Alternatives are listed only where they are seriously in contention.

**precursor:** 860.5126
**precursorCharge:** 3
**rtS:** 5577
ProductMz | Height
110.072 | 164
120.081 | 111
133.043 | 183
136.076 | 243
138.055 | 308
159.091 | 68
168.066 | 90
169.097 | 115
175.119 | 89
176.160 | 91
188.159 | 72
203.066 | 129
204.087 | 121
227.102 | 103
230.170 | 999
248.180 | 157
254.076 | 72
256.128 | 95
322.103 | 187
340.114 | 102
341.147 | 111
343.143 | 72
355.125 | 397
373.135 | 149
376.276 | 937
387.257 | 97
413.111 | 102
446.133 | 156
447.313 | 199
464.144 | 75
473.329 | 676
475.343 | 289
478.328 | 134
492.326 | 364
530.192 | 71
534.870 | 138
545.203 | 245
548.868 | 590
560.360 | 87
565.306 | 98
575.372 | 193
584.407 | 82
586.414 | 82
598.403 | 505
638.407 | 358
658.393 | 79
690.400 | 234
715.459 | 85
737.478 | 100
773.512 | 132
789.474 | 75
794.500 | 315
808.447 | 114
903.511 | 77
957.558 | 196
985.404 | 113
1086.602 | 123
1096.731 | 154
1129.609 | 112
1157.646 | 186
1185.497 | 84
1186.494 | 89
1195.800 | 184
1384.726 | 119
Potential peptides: {"[TMT6plex]-WK[TMT6plex]PLLVPASPENVDQAK[TMT6plex]": "very strong"}
Mods: a TMT 6/10/11-plex tag on the N-terminus, a TMT 6/10/11-plex tag on K2 and a TMT 6/10/11-plex tag on K17
Calculated mass: 2578.5091 Da
Precursor error: +2.6 ppm
Species: Canis lupus
Precursor neutral mass: 2578.516 Da
Residues whose order the peaks leave open: W1-K2, P3-L4, P7-S9, P10-E11
Assigned peaks: imm. W 159.091, intact tag 230.170, internal-PAS 256.128, internal-PEN 341.147, y1 376.276, b2++ 387.257, y2 447.313, b4++ 492.326, b5++ 548.868, y8++ 565.306, y3 575.372, b6++ 598.403, y4 690.400, b2 773.512, y5 789.474, y6 903.511, b5 1096.731, y8 1129.609, b6 1195.800, y11 1384.726

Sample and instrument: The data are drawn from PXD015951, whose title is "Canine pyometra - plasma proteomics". The sample was taken from Canis lupus familiaris. The sample: material: blood plasma. Enzyme: trypsin. Instrument of acquisition: Q Exactive Plus.